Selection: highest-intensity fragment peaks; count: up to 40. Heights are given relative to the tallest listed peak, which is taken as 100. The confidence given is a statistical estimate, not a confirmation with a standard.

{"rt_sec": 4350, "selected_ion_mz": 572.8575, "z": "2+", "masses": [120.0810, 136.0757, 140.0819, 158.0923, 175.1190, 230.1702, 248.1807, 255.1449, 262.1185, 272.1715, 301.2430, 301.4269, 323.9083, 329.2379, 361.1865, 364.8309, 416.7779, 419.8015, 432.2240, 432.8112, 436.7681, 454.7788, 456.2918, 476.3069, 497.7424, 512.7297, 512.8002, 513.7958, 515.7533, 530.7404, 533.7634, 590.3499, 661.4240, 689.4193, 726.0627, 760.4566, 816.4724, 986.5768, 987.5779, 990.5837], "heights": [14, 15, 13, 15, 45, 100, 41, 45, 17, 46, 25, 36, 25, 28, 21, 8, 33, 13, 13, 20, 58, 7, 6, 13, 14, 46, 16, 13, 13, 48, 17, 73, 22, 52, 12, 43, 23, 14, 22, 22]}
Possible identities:
1. [TMT6plex]-VFNVAIPR | 0.99
Molecular formula: C51[13C]4H90N13[15N]O12
Precursor error: +3.3 ppm
Explained intensity: 53%
Cleavages seen: 7 of 7
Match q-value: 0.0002
Peak identities:
- 120.0810: imm(F)
- 158.0923: y1-NH3
- 175.1190: y1
- 230.1702: intact tag
- 255.1449: y2-NH3
- 272.1715: y2
- 301.2430: a1
- 329.2379: b1
- 361.1865: internal-FNV
- 432.2240: internal-FNVA
- 456.2918: y4
- 476.3069: b2
- 590.3499: b3
- 661.4240: a4
- 689.4193: b4
- 760.4566: b5
- 816.4724: y7

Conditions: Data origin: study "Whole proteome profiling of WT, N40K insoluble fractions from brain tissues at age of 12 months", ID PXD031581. Sampled organism(s): Mus musculus. Conditions of this sample: run type: fraction series; material: hippocampus; time: 12 months of age; extract: RIPA-insoluble fraction (8 M urea, 2% SDS); tmt mix: wild type and N40K transgenic; fraction: 30. The digesting enzyme was trypsin. Instrument = Q Exactive HF; fragmentation = HCD.